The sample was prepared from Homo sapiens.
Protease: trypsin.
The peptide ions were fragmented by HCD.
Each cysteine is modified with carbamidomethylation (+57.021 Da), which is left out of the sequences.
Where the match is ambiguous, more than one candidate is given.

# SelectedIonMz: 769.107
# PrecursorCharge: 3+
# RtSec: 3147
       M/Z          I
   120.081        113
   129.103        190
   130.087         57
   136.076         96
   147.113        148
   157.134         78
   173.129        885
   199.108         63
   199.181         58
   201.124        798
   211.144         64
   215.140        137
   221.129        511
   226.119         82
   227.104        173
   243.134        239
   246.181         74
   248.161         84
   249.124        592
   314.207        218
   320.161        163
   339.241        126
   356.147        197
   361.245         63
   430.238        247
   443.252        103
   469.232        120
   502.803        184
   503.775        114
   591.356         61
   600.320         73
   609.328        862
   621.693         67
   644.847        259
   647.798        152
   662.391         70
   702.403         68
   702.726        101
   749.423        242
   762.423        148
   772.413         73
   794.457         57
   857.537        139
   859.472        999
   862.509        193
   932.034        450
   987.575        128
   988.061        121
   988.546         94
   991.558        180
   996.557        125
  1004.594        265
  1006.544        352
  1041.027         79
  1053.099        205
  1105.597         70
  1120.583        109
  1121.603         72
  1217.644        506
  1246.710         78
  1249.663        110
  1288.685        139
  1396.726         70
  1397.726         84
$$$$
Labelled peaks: 120.081 F immonium, 129.103 y1-H2O, 130.087 y1-NH3, 147.113 y1, 173.129 a2, 199.108 EP-CO internal, 201.124 b2, 211.144 PL internal, 215.140 IE-CO internal, 227.104 EP internal, 243.134 IE internal, 246.181 y2, 314.207 b3, 339.241 PLK internal, 430.238 y8++, 443.252 b4, 503.775 y9++, 702.403 y19+++, 762.423 y7, 859.472 y8, 932.034 y17++, 996.557 y18++, 1006.544 y9, 1053.099 y19++, 1105.597 y10, 1249.663 y12, 1396.726 y13, 1397.726 y13 M+1
Candidate peptides: {"TVIEPLKKFGSVFPSLNMAVK": "confident, 99%"}
Modifications: none | Formula: C108H177N25O28S | Share of listed intensity explained: 50% | Backbone bonds with an ion: 11 of 20 | Organism: Homo sapiens